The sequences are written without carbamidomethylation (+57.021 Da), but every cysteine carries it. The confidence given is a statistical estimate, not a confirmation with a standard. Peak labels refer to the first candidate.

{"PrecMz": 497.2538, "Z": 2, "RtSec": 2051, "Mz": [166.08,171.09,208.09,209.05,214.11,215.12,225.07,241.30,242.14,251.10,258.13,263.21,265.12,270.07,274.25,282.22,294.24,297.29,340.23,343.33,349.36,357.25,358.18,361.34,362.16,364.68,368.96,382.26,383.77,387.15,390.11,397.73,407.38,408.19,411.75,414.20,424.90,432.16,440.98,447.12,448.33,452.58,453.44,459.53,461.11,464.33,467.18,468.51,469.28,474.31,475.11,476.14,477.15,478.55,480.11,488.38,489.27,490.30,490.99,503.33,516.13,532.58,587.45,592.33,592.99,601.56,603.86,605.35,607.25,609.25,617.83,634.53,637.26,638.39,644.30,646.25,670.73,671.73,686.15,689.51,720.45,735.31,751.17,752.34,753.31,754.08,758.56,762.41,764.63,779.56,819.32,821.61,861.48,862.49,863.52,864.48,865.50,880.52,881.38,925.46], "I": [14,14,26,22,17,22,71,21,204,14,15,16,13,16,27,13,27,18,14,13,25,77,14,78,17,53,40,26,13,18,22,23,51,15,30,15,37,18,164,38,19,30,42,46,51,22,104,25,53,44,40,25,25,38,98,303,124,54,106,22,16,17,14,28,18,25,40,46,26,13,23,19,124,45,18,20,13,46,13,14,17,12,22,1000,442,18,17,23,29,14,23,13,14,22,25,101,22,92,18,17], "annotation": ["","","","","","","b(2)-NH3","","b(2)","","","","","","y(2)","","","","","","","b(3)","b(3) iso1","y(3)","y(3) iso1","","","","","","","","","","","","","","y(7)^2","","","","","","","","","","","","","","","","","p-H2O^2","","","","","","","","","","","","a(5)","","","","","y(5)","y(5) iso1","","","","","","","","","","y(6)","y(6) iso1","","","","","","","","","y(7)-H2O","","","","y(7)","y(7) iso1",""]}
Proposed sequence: IQDFESVR (99%)
Mods: none
Elemental formula: C43H68N12O15
Theoretical neutral mass: 992.4927 Da
Precursor mass error: +0.3 ppm
Explained intensity: 53%
Backbone bonds with an ion: 5 of 7
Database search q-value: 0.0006
Protein match: Adhesion G protein-coupled receptor F1 (ADGRF1, A0A8C0SKA0)
Taxon: Canis lupus
Residues whose order the peaks leave open: F4-E5, V7-R8

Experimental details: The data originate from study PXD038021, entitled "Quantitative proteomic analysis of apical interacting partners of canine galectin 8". Sample: Canis lupus familiaris. Sample details: treatment: GST-galectin 8 pull-down; extract: apical biotinylation and two-step affinity purification. Protease: trypsin. The instrument in this experiment was LTQ Orbitrap Elite; ions were fragmented by CID. Fragment tolerance: 0.5 m/z.